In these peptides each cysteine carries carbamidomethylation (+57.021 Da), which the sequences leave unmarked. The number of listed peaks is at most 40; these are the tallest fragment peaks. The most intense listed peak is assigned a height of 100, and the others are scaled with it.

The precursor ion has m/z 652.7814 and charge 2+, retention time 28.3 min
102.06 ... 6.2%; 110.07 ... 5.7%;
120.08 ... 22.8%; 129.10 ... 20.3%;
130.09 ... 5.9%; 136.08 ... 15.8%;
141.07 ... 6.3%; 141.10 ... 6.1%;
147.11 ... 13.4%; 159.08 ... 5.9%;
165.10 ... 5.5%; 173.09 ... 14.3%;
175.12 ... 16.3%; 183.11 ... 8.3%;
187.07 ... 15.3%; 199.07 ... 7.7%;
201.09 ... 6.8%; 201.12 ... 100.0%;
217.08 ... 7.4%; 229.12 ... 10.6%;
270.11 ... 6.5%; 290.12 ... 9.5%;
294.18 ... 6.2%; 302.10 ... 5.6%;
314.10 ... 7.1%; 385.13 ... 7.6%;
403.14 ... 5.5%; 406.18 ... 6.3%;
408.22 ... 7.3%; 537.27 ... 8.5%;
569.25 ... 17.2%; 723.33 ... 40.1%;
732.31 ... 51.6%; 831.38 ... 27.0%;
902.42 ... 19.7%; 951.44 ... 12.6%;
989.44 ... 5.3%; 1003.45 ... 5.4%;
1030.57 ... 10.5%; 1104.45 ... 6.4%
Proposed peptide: AE(co2)GTAVYYCAR
Match probability: 0.55
Other candidates: something else 0.45
Fragment ions:
102.06 ... 6.2% (?); 110.07 ... 5.7% (?);
120.08 ... 22.8% (?); 129.10 ... 20.3% (?);
130.09 ... 5.9% (?); 136.08 ... 15.8% (Y immonium);
141.07 ... 6.3% (?); 141.10 ... 6.1% (?);
147.11 ... 13.4% (?); 159.08 ... 5.9% (?);
165.10 ... 5.5% (?); 173.09 ... 14.3% (?);
175.12 ... 16.3% (y1); 183.11 ... 8.3% (?);
187.07 ... 15.3% (?); 199.07 ... 7.7% (?);
201.09 ... 6.8% (?); 201.12 ... 100.0% (?);
217.08 ... 7.4% (a2); 229.12 ... 10.6% (?);
270.11 ... 6.5% (?); 290.12 ... 9.5% (?);
294.18 ... 6.2% (?); 302.10 ... 5.6% (b3);
314.10 ... 7.1% (?); 385.13 ... 7.6% (b4-H2O);
403.14 ... 5.5% (b4); 406.18 ... 6.3% (y3);
408.22 ... 7.3% (?); 537.27 ... 8.5% (?);
569.25 ... 17.2% (y4); 723.33 ... 40.1% (?);
732.31 ... 51.6% (y5); 831.38 ... 27.0% (y6);
902.42 ... 19.7% (y7); 951.44 ... 12.6% (?);
989.44 ... 5.3% (?); 1003.45 ... 5.4% (?);
1030.57 ... 10.5% (?); 1104.45 ... 6.4% (?)

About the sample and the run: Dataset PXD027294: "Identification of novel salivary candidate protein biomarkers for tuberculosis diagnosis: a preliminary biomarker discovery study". The sample was taken from Homo sapiens. The sample: material: saliva. Protease for the digest: trypsin. Tandem mass spectra were obtained on Q Exactive by means of HCD fragmentation.